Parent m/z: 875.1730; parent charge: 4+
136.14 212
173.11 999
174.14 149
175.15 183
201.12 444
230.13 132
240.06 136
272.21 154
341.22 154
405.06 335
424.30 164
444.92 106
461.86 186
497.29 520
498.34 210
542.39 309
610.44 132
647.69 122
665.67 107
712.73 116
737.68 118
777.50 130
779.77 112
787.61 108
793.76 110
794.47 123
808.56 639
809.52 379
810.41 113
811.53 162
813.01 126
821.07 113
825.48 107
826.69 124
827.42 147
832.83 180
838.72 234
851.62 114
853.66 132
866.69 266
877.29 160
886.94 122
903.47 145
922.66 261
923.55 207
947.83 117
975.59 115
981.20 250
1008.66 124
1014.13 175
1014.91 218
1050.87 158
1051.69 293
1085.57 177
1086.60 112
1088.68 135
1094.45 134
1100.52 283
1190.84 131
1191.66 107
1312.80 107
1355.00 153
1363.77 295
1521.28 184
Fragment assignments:
* 175.15 = y1
* 272.21 = y2
* 497.29 = y4
* 610.44 = y5
* 808.56 = y7
* 405.06 = y7++
* 922.66 = y8
* 461.86 = y8++
* 1085.57 = y9
* 838.72 = y15++
* 1190.84 = y21++
* 1312.80 = y23++
* 201.12 = b2
* 1100.52 = b10-H2O
* 853.66 = b15-H2O++
* 173.11 = a2
* 136.14 = Y immonium
* 498.34 = y4 13C
* 809.52 = y7 13C
* 1086.60 = y9 13C
Leading candidate: TVEQTTLTEDNRFSTVGSDSDEYNPTLPKPR (99%)
PTMs: none
Calculated mass: 3496.6594 Da
Error: +1.0 ppm
From protein: D-3-phosphoglycerate dehydrogenase 2, chloroplastic (PGDH2, O04130)
Position in protein: 54-84
Precursor neutral mass: 3496.663 Da
Residues the ladder does not order: T1-V2, E3-T8, E9-D10, N11-V16, G17-E22, P25-T26, P28-K29

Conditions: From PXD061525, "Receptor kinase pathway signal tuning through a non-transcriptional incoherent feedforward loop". The analysed material came from Arabidopsis thaliana. Experimental condition: treatment: mock; material: seedlings; time: 2 h treatment; extract: anti-GFP immunoprecipitate, MAKR5 gel band 60-100 kDa. Protein cleavage by trypsin. These spectra were measured on Orbitrap Fusion. Fragment tolerance: 0.5 m/z.